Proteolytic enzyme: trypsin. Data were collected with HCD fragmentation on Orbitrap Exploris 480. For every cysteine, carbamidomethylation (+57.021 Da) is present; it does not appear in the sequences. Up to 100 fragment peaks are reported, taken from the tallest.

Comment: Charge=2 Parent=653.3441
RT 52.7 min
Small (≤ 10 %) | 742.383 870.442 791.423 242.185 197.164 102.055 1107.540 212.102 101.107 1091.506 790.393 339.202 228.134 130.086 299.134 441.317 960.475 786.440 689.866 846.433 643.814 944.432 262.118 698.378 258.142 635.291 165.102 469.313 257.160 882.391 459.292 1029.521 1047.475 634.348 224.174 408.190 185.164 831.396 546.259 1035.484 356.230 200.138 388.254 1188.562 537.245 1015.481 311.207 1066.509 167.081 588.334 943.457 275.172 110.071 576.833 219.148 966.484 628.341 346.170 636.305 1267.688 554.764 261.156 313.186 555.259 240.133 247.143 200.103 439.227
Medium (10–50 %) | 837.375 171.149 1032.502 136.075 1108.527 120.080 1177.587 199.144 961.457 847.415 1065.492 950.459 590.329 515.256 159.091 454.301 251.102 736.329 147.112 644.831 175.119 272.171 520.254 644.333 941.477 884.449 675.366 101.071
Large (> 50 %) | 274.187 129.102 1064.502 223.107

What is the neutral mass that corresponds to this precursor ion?
1304.674 Da, i.e. (m/z − 1.00728) × 2.

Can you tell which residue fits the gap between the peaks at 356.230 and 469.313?
gap=113.083; residue=leucine or isoleucine (L/I); residue mass=113.084

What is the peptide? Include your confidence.
KLNLTTDMDVR - very high, 99%

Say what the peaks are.
  274.187 y2
  1064.502 y9
  837.375 y7
  1032.502 b9
  1177.587 y10
  950.459 y8
  736.329 y6
  644.831 prec-NH3++
  175.119 y1
  520.254 y4
  644.333 prec-H2O++
  242.185 b2
  101.107 a1
  339.202 b3-NH3
  441.317 a4
  786.440 b7
  469.313 b4
  257.160 y2-NH3
  1047.475 y9-NH3
  224.174 b2-H2O
  356.230 b3
  1015.481 b9-NH3
Further peaks fit a co-eluting peptide: YSIAQNIPENR [z=2] - b2 251.102, y4 515.256, y5 628.341, y6 742.383, y7 870.442, y8 941.477